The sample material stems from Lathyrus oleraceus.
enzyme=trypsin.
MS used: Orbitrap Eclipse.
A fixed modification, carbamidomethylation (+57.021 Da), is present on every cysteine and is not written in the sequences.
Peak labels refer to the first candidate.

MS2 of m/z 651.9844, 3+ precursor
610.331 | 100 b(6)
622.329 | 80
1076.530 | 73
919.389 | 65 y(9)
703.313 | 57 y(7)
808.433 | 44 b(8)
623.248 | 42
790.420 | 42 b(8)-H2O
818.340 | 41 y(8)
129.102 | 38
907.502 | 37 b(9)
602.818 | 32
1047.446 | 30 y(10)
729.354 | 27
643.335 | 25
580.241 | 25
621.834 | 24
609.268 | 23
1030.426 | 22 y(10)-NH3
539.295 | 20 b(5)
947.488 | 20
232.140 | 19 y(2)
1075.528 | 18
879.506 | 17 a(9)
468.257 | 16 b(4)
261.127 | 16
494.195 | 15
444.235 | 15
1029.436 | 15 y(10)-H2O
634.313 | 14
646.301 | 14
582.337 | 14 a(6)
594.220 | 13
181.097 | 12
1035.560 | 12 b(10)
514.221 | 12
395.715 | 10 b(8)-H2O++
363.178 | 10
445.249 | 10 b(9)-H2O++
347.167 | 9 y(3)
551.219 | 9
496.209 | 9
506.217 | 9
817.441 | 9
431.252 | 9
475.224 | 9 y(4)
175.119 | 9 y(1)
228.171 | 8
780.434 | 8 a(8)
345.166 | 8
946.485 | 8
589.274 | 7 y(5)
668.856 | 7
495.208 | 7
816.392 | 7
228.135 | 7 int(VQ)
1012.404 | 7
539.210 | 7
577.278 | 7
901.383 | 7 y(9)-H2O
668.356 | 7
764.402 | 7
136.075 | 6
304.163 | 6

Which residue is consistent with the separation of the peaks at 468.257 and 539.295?
The spacing comes out at 71.038. That corresponds to alanine (A), residue mass 71.037.

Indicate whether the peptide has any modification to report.
No modification to report.

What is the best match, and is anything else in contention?
RVPDAAPTVQTDGGNQDGR (99%)

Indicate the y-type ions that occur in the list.
y1, y2, y3, y4, y5, y7, y8, y9 and y10.

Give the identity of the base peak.
Peak at m/z 610.331, assigned b(6): the first 6 residues (RVPDAA), charge 1+.